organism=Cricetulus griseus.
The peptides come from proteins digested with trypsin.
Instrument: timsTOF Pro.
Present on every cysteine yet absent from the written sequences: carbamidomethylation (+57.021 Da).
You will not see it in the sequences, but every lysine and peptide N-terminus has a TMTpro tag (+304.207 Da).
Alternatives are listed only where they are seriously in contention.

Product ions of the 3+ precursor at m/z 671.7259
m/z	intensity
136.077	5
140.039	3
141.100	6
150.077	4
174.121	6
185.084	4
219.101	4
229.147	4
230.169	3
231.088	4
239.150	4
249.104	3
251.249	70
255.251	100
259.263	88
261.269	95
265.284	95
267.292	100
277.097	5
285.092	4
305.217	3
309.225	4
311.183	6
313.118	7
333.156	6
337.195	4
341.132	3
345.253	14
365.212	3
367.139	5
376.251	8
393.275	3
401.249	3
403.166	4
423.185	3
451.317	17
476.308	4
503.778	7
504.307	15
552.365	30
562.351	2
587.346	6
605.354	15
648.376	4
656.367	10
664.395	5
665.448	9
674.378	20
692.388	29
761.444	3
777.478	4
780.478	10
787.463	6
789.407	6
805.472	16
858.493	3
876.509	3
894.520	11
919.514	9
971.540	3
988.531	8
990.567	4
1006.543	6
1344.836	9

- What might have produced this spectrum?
  AQTSLNSLNDLTK [90%]

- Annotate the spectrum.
  376.251 (b1), 451.317 (y1), 476.308 (a2), 504.307 (b2), 552.365 (y2), 587.346 (b3-H2O), 605.354 (b3), 664.395 (a4), 665.448 (y3), 674.378 (b4-H2O), 692.388 (b4), 777.478 (a5), 780.478 (y4), 787.463 (b5-H2O), 805.472 (b5), 876.509 (y5-H2O), 894.520 (y5), 919.514 (b6), 988.531 (b7-H2O), 990.567 (y6-NH3), 1006.543 (b7)